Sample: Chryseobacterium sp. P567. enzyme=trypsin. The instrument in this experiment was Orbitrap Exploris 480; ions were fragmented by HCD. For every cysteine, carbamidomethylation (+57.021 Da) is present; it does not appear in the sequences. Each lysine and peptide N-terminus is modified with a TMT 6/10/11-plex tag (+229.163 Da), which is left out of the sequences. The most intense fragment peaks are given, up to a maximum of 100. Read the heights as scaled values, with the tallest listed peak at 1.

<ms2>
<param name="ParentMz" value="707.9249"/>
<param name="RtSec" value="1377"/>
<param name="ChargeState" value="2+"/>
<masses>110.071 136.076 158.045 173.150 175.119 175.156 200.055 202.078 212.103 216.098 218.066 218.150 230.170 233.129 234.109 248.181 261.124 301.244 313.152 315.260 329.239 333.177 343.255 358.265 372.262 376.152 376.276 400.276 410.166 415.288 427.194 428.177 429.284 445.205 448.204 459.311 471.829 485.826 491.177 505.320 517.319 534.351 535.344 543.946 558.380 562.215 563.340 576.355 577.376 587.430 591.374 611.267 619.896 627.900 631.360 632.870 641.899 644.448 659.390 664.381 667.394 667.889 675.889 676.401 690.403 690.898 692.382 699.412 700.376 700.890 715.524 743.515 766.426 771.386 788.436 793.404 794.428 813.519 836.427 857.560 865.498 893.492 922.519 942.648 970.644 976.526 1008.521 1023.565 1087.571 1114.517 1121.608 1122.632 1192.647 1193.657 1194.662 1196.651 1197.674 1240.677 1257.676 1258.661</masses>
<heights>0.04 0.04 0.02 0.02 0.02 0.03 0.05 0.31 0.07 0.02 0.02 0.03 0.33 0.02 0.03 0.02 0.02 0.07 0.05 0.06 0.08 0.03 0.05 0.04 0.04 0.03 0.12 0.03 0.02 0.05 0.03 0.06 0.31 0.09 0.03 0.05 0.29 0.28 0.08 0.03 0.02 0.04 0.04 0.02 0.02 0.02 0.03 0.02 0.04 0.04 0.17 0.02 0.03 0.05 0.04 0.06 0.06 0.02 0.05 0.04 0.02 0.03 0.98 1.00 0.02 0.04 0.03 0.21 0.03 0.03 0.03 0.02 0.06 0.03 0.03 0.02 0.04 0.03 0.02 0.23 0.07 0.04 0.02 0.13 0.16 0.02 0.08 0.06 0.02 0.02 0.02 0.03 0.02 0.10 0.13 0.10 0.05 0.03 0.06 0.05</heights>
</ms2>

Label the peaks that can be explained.
y(2) +TN = 234.109; y(4) +PN = 445.205; b(1) +K = 587.430; b(2) +G = 644.448; b(3) +V = 743.515; b(4) +N = 857.560; b(4)++ = 429.284; b(5) +L = 970.644; b(5)++ = 485.826; b(6)++ +P = 534.351; b(7)++ +N = 591.374; b(8)++ +T = 641.899; y(2)-H2O = 216.098; y(4)-H2O = 427.194; y(4)-NH3 = 428.177; a(3) = 715.524; a(5) = 942.648; parent-NH3++ = 699.412; internal-PNT = 313.152; tag ion = 230.170

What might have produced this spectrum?
1. KGVNLPNTN | 99%

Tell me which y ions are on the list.
y2 and y4.

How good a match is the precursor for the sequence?
Calc. m/z 707.9246, error +0.5 ppm.

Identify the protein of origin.
Pyruvate kinase (AOB46_19165, A0A0N0ZTI8, Chryseobacterium indologenes), residues 158 to 166; the same sequence is also encoded elsewhere (other genes: 2).

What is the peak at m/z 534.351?
Ion: b(6)++. m/z: 534.351. Corresponds to the first 6 residues (KGVNLP), charge 2+.